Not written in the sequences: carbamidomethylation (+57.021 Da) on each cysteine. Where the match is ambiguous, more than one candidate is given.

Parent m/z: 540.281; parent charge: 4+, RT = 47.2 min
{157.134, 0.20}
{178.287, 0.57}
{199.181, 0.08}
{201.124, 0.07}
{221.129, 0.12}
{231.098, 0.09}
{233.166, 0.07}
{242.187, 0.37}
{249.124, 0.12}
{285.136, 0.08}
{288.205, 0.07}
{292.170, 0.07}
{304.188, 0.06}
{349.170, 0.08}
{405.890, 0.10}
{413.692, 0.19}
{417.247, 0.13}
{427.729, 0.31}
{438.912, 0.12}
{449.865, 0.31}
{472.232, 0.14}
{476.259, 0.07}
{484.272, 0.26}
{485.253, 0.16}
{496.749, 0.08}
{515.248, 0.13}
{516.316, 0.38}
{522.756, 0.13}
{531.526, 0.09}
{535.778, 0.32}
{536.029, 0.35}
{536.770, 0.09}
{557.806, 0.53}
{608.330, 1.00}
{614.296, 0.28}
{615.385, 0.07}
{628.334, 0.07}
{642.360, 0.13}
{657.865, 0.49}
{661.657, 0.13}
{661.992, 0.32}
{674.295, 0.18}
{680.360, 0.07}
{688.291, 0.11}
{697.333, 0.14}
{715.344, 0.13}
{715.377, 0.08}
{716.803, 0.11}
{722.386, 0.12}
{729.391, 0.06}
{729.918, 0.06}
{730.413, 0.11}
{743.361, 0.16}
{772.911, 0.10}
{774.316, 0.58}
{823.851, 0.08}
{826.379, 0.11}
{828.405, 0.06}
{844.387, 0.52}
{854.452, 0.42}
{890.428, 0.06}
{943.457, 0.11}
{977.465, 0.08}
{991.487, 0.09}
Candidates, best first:
- HFTVETEVTFLPTHTDRK | 0.99
Molecular formula: C97H148N26O30
Calculated monoisotopic mass: 2157.0855 Da
Matched intensity: 55%
Bond coverage: 9 of 17
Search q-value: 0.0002
Protein match: Bifunctional uridylyltransferase/uridylyl-removing enzyme (glnD, Q8X8Y6)
Position in protein: 797-814
Organism: Escherichia coli
Precursor neutral mass: 2157.095 Da
Fragment matches:
{157.134, 0.20} ?
{178.287, 0.57} ?
{199.181, 0.08} ?
{201.124, 0.07} TV internal
{221.129, 0.12} FT-CO internal
{231.098, 0.09} ET internal
{233.166, 0.07} ?
{242.187, 0.37} ?
{249.124, 0.12} FT internal
{285.136, 0.08} b2
{288.205, 0.07} ?
{292.170, 0.07} ?
{304.188, 0.06} ?
{349.170, 0.08} b6-H2O²⁺
{405.890, 0.10} y10³⁺
{413.692, 0.19} b7-H2O²⁺
{417.247, 0.13} ?
{427.729, 0.31} y7²⁺
{438.912, 0.12} y11³⁺
{449.865, 0.31} ?
{472.232, 0.14} b8²⁺
{476.259, 0.07} ?
{484.272, 0.26} y8²⁺
{485.253, 0.16} b4
{496.749, 0.08} ?
{515.248, 0.13} ?
{516.316, 0.38} ?
{522.756, 0.13} b9²⁺
{531.526, 0.09} ?
{535.778, 0.32} p-H2O⁴⁺
{536.029, 0.35} p-NH3⁴⁺
{536.770, 0.09} ?
{557.806, 0.53} y9²⁺
{608.330, 1.00} y10²⁺
{614.296, 0.28} b5
{615.385, 0.07} ?
{628.334, 0.07} ?
{642.360, 0.13} ?
{657.865, 0.49} y11²⁺
{661.657, 0.13} ?
{661.992, 0.32} ?
{674.295, 0.18} ?
{680.360, 0.07} ?
{688.291, 0.11} ?
{697.333, 0.14} b6-H2O
{715.344, 0.13} b6
{715.377, 0.08} ?
{716.803, 0.11} ?
{722.386, 0.12} y12²⁺
{729.391, 0.06} ?
{729.918, 0.06} ?
{730.413, 0.11} ?
{743.361, 0.16} ?
{772.911, 0.10} y13²⁺
{774.316, 0.58} ?
{823.851, 0.08} ?
{826.379, 0.11} b7-H2O
{828.405, 0.06} ?
{844.387, 0.52} b7
{854.452, 0.42} y7
{890.428, 0.06} ?
{943.457, 0.11} b8
{977.465, 0.08} ?
{991.487, 0.09} ?

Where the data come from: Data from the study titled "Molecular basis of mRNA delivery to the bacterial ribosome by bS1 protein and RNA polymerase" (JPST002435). Sample origin: Escherichia coli. Sample details: fraction: peptide SEC fraction 9. The enzyme used for digestion was trypsin. Mass spectrometer Orbitrap Fusion Lumos, fragmentation HCD.